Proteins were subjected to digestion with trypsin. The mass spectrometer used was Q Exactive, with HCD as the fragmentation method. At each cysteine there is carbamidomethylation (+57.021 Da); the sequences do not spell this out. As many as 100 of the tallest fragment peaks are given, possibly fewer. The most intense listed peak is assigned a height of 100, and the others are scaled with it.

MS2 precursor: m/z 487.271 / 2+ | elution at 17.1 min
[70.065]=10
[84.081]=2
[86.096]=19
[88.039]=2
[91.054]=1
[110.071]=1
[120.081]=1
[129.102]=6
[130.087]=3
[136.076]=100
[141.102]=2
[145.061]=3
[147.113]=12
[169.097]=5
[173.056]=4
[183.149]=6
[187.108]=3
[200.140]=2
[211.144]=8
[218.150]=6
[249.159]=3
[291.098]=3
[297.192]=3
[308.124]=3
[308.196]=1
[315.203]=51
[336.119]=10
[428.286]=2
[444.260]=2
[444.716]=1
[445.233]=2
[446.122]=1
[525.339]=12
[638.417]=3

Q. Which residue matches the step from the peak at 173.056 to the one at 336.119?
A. The gap is 163.063, which matches tyrosine (Y), residue mass 163.063.

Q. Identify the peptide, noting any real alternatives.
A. DGYIPLPAK
ID confidence: firm, 99%

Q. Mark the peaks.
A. immonium P 70.065 | immonium K-NH3 84.081 | immonium L/I 86.096 | a1 88.039 | y1-H2O 129.102 | y1-NH3 130.087 | immonium Y 136.076 | int PA-CO 141.102 | a2 145.061 | y1 147.113 | int PA 169.097 | b2 173.056 | int IP-CO 183.149 | y2-H2O 200.140 | int IP 211.144 | y2 218.150 | y3-H2O 297.192 | a3 308.124 | int PLP 308.196 | y3 315.203 | b3 336.119 | y4 428.286 | y5 525.339 | y6 638.417